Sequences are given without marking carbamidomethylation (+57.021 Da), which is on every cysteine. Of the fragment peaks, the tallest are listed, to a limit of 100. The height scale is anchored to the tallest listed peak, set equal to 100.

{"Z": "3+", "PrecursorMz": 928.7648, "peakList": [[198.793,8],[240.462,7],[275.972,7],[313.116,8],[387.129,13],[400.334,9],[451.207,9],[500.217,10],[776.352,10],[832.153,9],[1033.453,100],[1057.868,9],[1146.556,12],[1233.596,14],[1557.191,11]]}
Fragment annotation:
y(9) 1033.453
y(10) 1146.556
y(11) 1233.596
b(3) 387.129
b(4) 500.217
b(13)++ 776.352
Top hit: (fo)-GWDLYKPASVYNESLPDNNPYEGK, low, 40% or anything else, low, 60%
Precursor neutral mass: 2783.273 Da

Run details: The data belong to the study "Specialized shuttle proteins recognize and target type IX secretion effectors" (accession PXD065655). Organism of origin: Flavobacterium johnsoniae. Experimental condition: strain: CJ1827 (streptomycin-resistant derivative of ATCC 17061); material: cell lysate; medium: Casitone Yeast Extract (CYE); extract: anti-GFP co-immunoprecipitation after DSSO cross-linking. The digestion used trypsin. Instrument: Q Exactive Plus. Note that fragments of known charge are reported as if singly charged.